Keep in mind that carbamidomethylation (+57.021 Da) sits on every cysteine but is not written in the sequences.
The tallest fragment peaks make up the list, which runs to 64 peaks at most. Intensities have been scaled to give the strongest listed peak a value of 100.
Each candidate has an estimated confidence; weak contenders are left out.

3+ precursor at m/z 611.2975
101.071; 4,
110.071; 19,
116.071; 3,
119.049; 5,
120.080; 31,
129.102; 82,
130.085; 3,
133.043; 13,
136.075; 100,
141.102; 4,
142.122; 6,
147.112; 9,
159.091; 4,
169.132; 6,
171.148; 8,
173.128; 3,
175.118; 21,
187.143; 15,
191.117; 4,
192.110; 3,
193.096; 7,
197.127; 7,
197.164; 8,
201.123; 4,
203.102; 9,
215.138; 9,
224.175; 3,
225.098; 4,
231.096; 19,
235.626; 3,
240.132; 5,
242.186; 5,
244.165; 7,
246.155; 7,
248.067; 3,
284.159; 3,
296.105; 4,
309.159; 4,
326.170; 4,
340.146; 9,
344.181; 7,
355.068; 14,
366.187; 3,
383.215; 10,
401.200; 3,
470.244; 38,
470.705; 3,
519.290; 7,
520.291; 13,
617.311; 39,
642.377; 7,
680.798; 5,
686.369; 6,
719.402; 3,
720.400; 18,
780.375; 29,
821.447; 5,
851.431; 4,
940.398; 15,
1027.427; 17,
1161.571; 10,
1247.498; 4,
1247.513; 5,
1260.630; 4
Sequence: KITELGYSCYFSHAR
Conf.: high
PTMs: only the fixed ones | Precursor mass error: -0.9 ppm | Explained intensity: 62% | Cleavages seen: 12 of 14 | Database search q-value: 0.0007 | Protein: ATP-dependent RNA helicase DHH1 (DASC09_008860, A0AAV5QFQ7) | Location: 286-300 | Observed mass: 1830.871 Da
Peak annotations:
101.071; 4 ?,
110.071; 19 Imm-H,
116.071; 3 ?,
119.049; 5 ?,
120.080; 31 Imm-F,
129.102; 82 ?,
130.085; 3 ?,
133.043; 13 Imm-C(cam),
136.075; 100 Imm-Y,
141.102; 4 ?,
142.122; 6 ?,
147.112; 9 ?,
159.091; 4 ?,
169.132; 6 ?,
171.148; 8 ?,
173.128; 3 ?,
175.118; 21 y1,
187.143; 15 internal IT-CO,
191.117; 4 ?,
192.110; 3 y3++,
193.096; 7 ?,
197.127; 7 internal IT-H2O,
197.164; 8 ?,
201.123; 4 ?,
203.102; 9 internal TE-CO,
215.138; 9 internal IT,
224.175; 3 b2-H2O,
225.098; 4 internal SH,
231.096; 19 internal TE,
235.626; 3 y4++,
240.132; 5 ?,
242.186; 5 b2,
244.165; 7 ?,
246.155; 7 y2,
248.067; 3 internal SC,
284.159; 3 ?,
296.105; 4 ?,
309.159; 4 y5++,
326.170; 4 internal ITE-H2O,
340.146; 9 ?,
344.181; 7 internal ITE,
355.068; 14 ?,
366.187; 3 y3-NH3,
383.215; 10 y3,
401.200; 3 internal TELG,
470.244; 38 y4,
470.705; 3 y7++,
519.290; 7 ?,
520.291; 13 ?,
617.311; 39 y5,
642.377; 7 b6,
680.798; 5 y11++,
686.369; 6 ?,
719.402; 3 ?,
720.400; 18 ?,
780.375; 29 y6,
821.447; 5 ?,
851.431; 4 ?,
940.398; 15 y7,
1027.427; 17 y8,
1161.571; 10 ?,
1247.498; 4 ?,
1247.513; 5 y10,
1260.630; 4 ?

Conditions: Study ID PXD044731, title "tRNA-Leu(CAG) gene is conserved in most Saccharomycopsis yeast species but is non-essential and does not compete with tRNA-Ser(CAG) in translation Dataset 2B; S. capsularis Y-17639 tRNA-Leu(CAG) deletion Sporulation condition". Sample species: Saccharomycopsis capsularis. The sample: strain: NRRL Y-17639; genotype: tRNA-Leu(CAG) deletion; material: cells; treatment: sporulation condition; medium: YM agar; time: 24 days at 25 °C. The peptides result from digestion with trypsin. Mass spectrometer: Q Exactive. These are deconvoluted peaks, so an ion of higher charge, the precursor included, can appear at its 1+ m/z.